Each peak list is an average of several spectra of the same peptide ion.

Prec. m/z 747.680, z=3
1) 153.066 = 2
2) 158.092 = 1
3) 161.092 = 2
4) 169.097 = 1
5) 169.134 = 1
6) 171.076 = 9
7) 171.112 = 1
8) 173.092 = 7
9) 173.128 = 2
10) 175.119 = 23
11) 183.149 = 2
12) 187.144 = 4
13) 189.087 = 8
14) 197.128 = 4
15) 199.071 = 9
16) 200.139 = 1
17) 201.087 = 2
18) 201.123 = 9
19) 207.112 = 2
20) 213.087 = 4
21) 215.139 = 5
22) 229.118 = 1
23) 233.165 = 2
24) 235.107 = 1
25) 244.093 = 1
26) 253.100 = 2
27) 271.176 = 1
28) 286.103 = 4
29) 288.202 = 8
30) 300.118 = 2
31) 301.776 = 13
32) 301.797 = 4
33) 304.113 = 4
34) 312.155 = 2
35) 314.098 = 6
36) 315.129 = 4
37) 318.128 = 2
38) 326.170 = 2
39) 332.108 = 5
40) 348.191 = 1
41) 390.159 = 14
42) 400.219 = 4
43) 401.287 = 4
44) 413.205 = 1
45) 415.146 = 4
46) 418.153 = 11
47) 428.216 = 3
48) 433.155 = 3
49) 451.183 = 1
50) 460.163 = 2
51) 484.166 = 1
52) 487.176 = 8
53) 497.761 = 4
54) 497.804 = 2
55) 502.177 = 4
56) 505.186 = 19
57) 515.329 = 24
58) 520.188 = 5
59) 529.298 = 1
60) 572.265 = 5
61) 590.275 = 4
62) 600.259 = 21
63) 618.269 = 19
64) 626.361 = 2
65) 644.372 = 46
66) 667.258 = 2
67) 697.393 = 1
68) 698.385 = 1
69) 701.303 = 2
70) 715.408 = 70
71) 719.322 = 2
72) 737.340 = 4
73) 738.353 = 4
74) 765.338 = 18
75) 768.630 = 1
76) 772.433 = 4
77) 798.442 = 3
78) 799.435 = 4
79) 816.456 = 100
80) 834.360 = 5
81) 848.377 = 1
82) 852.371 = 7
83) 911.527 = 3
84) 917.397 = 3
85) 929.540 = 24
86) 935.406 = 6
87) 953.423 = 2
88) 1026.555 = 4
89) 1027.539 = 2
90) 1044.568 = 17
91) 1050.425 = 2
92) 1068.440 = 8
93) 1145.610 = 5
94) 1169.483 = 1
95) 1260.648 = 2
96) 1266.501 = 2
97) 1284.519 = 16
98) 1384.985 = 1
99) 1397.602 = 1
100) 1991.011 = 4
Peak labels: 816.456 is y7; 715.408 is y6; 644.372 is y5; 929.540 is y8; 515.329 is y4; 175.119 is y1; 1044.568 is y9; 201.123 is int SL; 288.202 is y2; 173.092 is int TA; 314.098 is int DTD-18; 215.139 is int LT; 332.108 is int DTD; 1145.610 is y10; 400.219 is y7-17^2+; 401.287 is y3; 187.144 is int LT-28; 315.129 is int AEN; 1026.555 is y9-18; 197.128 is int LT-18; 799.435 is y7-17; 911.527 is y8-18; 433.155 is int TDTD; 798.442 is y7-18; 428.216 is int AENL; 201.087 is int AE; 173.128 is int SL-28; 1260.648 is y11; 626.361 is y5-18; 318.128 is int TDT; 1027.539 is y9-17; 300.118 is int TDT-18; 348.191 is int SLF; 271.176 is y2-17; 244.093 is int EN; 698.385 is y6-17; 697.393 is y6-18; 158.092 is y1-17; 229.118 is int DL
Shortlist:
#1 MPHSLFS(ph)TDTDLTAENLLR	uncertain, 40%
#2 MPHSLFST(ph)DTDLTAENLLR	outside chance, 30%
#3 MPHS(ph)LFSTDTDLTAENLLR	outside chance, 30%
The site of the modification is ambiguous.
Source protein: Diaminopimelate decarboxylase (lysA, P00861)
Location: 1-19
Taxon: Escherichia coli

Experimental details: organism=Escherichia coli. Fragment ions were generated by HCD.